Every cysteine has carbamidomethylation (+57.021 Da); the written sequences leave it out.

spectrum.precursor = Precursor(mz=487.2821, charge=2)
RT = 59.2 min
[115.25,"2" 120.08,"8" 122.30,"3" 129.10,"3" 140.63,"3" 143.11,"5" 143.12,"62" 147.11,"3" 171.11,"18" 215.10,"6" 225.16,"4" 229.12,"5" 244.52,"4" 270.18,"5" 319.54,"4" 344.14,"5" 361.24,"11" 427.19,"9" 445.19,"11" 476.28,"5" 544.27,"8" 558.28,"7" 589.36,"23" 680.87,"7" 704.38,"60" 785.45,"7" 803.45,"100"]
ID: GIVDLDTLK (99%)
Precursor mass error: +0.5 ppm
Matched intensity: 81%
Backbone bonds with an ion: 6 of 8
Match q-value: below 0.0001
Protein: TelA-like protein SAV1406 (SAV1406, P60107)
Location: 318-326
Taxon: Staphylococcus aureus
Neutral mass: 972.550 Da
Residues whose order the peaks leave open: G1-I2, T7-L8
Interpreted peaks:
129.10,y1-H2O
143.12,a2
147.11,y1
171.11,b2
215.10,VD internal
229.12,DL internal
270.18,b3
361.24,y3
445.19,DLDT internal
476.28,y4
589.36,y5
704.38,y6
803.45,y7

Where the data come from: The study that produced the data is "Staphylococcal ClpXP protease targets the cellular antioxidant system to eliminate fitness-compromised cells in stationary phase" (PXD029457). The sample derives from Staphylococcus aureus. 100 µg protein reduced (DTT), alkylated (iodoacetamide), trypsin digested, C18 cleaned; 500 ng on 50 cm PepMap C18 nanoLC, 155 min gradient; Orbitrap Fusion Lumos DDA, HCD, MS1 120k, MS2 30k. Proteins were subjected to digestion with trypsin. The instrument was Orbitrap Fusion Lumos.